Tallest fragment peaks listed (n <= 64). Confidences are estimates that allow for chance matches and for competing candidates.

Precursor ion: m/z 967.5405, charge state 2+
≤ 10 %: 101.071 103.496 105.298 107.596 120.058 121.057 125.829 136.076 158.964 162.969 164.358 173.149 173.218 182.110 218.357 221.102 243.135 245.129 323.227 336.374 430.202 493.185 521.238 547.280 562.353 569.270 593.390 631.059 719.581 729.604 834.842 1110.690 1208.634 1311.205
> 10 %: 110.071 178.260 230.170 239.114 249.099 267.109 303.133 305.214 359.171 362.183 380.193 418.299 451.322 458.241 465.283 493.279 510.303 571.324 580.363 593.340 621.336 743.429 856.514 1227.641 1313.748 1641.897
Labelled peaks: y1+ +K[TMTpro] 451.322, y2+ +E 580.363, y3+ +Y 743.429, y4+ +L 856.514, y8+ 1313.748, b2+ +HE 267.109, b3+ +L 380.193, b4+ +L 493.279, b5+ +Q 621.336, y2-H2O+ 562.353, b2-H2O+ 249.099, b3-H2O+ 362.183, a2+ 239.114, a4+ 465.283, a5+ 593.340, int. EL 243.135, int. PF 245.129, int. PFN 359.171, int. PFNV 458.241, int. PFNVL 571.324, Q immonium 101.071, H immonium 110.071, Y immonium 136.076, tag ion 305.214
What it could be:
- HELLQPFNVLYEK[TMTpro] - secure, 99%
PTMs: a TMTpro tag on K13; Molecular formula: C85[13C]7H141N19[15N]2O24; Explained intensity: 66%; Bond coverage: 8 of 12; From protein: Proliferation-associated protein 2G4 (Pa2g4, P50580); Location: 299-311; Organism: Mus musculus

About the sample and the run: Sampled organism(s): Mus musculus. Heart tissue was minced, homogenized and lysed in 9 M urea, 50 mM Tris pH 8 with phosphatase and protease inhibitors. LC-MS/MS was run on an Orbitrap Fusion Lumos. Experimental condition: material: heart. Proteolysis was carried out with trypsin. Spectra were recorded on Orbitrap Fusion Lumos using HCD fragmentation.